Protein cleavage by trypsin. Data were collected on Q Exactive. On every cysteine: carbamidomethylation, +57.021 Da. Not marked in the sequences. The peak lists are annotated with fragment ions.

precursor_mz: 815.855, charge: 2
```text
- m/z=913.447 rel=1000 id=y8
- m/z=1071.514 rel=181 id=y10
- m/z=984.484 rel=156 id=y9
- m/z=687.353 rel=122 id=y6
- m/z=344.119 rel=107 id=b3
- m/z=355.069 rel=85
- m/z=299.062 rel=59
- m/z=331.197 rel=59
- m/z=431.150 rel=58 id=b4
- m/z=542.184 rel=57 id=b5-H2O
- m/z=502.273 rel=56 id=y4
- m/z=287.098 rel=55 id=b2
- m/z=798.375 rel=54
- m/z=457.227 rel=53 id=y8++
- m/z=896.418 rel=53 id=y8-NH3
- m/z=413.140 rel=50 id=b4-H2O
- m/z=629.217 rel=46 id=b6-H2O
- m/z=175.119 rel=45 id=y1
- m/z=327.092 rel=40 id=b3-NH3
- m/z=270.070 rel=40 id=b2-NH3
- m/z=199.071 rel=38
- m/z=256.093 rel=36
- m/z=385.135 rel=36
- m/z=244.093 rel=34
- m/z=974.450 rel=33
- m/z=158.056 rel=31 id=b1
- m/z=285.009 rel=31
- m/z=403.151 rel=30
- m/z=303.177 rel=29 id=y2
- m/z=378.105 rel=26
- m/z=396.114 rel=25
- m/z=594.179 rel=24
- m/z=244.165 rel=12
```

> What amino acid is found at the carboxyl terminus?
The residue is arginine (R).

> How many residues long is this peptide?
The peptide is 15 residues long.

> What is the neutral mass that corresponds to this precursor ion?
In daltons, 1629.695, from (m/z − 1.00728) × 2.

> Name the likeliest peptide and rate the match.
[Carbamyl]-NEGSESAPEGQAQQR, 0.85

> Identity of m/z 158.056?
The ion b1 accounts for m/z 158.056: the first residue (N), charge 1+.

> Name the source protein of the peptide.
Y-box-binding protein 1 (YBX1, P67809), residues 171 to 185.

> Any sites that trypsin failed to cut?
Zero missed sites.

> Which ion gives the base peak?
For m/z 913.447, the assignment is y8: the last 8 residues (PEGQAQQR), charge 1+.